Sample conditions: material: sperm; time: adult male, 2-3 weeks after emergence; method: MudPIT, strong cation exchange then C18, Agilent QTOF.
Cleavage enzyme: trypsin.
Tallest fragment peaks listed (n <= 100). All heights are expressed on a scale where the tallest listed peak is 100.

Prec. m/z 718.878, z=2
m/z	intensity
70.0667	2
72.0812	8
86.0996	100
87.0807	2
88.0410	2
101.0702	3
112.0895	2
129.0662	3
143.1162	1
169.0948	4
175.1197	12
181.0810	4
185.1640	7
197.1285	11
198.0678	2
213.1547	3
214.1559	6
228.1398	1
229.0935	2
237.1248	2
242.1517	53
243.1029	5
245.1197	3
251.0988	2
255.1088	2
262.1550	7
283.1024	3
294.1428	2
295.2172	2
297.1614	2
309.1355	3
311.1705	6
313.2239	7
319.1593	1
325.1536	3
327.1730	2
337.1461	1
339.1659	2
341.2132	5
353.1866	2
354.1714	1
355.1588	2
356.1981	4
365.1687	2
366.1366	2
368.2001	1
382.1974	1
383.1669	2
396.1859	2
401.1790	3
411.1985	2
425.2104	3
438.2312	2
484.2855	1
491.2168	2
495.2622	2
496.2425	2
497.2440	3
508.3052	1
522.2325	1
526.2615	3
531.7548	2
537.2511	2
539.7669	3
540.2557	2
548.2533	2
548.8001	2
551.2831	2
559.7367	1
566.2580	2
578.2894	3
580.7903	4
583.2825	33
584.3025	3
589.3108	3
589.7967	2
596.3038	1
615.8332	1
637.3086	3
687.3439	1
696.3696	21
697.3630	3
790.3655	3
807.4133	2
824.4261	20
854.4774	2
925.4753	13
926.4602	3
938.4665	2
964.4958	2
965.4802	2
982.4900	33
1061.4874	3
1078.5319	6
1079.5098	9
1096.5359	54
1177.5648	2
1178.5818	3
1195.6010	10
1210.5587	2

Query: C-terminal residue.
Arginine (R)

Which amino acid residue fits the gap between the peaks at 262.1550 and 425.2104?
The gap amounts to 163.0554; the matching residue is tyrosine (Y) at residue mass 163.0633.

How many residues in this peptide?
Residue count: 14.

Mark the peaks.
y1 175.1197
y2 262.1550
y3 425.2104
y4 526.2615
y5 583.2825
y6 696.3696
y7 824.4261
y8 925.4753
y9 982.4900
y10 1096.5359
y11 1195.6010
b2 129.0662
b3 242.1517
b4 341.2132
b9 854.4774
y2-NH3 245.1197
y5-NH3 566.2580
y7-NH3 807.4133
y9-H2O 964.4958
y9-NH3 965.4802
y10-H2O 1078.5319
y10-NH3 1079.5098
y10-H2O 2+ 539.7669
y10-NH3 2+ 540.2557
y11-H2O 1177.5648
y11-NH3 1178.5818
y11-H2O 2+ 589.3108
y11-NH3 2+ 589.7967
b5-NH3 438.2312
b6-NH3 495.2622
b7-NH3 596.3038
a2 101.0702
a3 214.1559
a4 313.2239
internal YS 251.0988
internal NGTQ 401.1790
immonium V 72.0812
immonium R-NH3 112.0895
y6 iso1 697.3630

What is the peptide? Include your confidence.
GALVNGTQLGTYSR 99%

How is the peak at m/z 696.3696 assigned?
m/z: 696.3696 | Ion: y6 | Description: the last 6 residues (LGTYSR), charge 1+